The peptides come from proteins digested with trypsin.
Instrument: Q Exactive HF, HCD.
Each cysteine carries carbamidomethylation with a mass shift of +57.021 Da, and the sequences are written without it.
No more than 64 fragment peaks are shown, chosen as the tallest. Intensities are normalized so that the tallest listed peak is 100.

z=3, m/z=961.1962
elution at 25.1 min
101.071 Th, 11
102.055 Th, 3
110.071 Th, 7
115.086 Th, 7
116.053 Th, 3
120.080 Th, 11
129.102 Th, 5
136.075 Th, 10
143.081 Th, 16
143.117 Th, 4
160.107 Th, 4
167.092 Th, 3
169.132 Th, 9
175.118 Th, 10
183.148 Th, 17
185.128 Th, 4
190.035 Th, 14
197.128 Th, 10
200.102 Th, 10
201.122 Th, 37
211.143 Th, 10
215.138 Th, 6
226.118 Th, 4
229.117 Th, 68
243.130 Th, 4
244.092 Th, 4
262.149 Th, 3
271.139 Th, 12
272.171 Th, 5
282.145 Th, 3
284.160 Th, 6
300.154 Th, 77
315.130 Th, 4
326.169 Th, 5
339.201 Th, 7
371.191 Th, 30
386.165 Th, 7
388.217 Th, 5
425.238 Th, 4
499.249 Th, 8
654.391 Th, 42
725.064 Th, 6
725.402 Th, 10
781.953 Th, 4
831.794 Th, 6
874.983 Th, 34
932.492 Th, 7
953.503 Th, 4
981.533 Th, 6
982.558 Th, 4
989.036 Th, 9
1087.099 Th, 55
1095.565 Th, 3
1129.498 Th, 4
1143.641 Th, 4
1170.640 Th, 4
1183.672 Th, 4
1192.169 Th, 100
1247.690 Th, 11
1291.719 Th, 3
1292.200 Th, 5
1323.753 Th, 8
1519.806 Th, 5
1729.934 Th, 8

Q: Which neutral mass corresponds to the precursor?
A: Neutral mass = 3 × (m/z − 1.00728) = 2880.567 Da.

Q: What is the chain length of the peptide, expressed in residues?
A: Its length is 28 residues.

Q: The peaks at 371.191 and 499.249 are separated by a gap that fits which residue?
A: Gap 128.058: glutamine (Q), residue mass 128.059.

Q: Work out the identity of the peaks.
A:
immonium Q: 101.07
immonium E: 102.06
internal AA-CO: 115.09
internal AA: 143.08
internal PV-CO: 169.13
y1: 175.12
internal PI-CO: 183.15
internal LA: 185.13
internal PV: 197.13
internal AQ: 200.10
a2: 201.12
internal PI: 211.14
internal LT: 215.14
internal QP: 226.12
b2: 229.12
internal AAQ: 271.14
y2: 272.17
b3-H2O: 282.15
b3: 300.15
internal QPI: 339.20
b4: 371.19
internal PVLD: 425.24
b5: 499.25
y6: 654.39
y15^2: 781.95
y17^2: 874.98
y18^2: 932.49
y9: 953.50
y19^2: 989.04
y21^2: 1087.10
y22^2: 1143.64
y23^2: 1192.17
y24-NH3^2: 1247.69
y25^2: 1291.72

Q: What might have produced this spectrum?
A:
#1 DLAAQPIPVLDGELVGALRPSDAPLTPR, 0.99

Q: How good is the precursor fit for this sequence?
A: Against the calculated m/z of 961.1976, the error is -1.4 ppm.